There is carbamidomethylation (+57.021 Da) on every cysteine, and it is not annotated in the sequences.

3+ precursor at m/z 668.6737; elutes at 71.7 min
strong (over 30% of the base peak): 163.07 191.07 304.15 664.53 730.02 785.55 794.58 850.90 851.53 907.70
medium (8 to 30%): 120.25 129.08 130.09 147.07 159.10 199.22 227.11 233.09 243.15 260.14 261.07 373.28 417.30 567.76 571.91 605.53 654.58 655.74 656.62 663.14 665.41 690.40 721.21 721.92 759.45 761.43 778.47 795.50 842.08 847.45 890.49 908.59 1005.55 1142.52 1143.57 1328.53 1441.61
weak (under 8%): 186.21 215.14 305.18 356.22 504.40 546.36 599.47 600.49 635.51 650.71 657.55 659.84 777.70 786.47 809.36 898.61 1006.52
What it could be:
* (carb)-FLLEMGKHDEAWMILK | highly likely, 90%
Modifications: carbamylation on the N-terminus
Formula: C92H142N22O24S2
Protein: Synaptic vesicle glycoprotein 2B (Sv2b, Q8BG39)
Neutral mass: 2002.999 Da
Fragment ions:
mz,ion
850.90,y(14)²⁺
794.58,y(13)²⁺
191.07,b(1)
730.02,y(12)²⁺
907.70,y(15)²⁺
304.15,b(2)
163.07,a(1)
785.55,y(13)-H2O²⁺
664.53,y(11)²⁺
1142.52,y(9)
260.14,y(2)
1005.55,y(8)
571.91,y(9)²⁺
147.07,y(1)
567.76,y(14)³⁺
129.08,y(1)-H2O
1143.57,y(9) 13C
159.10,Imm-W
243.15,y(2)-NH3
842.08,y(14)-H2O²⁺
417.30,b(3)
605.53,y(15)³⁺
890.49,y(7)
690.40,y(5)
761.43,y(6)
373.28,y(3)
504.40,y(4)
898.61,y(15)-H2O²⁺
356.22,y(3)-NH3
1006.52,y(8) 13C
546.36,b(4)

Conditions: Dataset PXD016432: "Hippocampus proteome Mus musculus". The sample was obtained from Mus musculus. Peptides were produced with trypsin as the protease. These are HCD spectra acquired on Orbitrap Fusion ETD. Expect fragment mass errors of up to 0.5 m/z.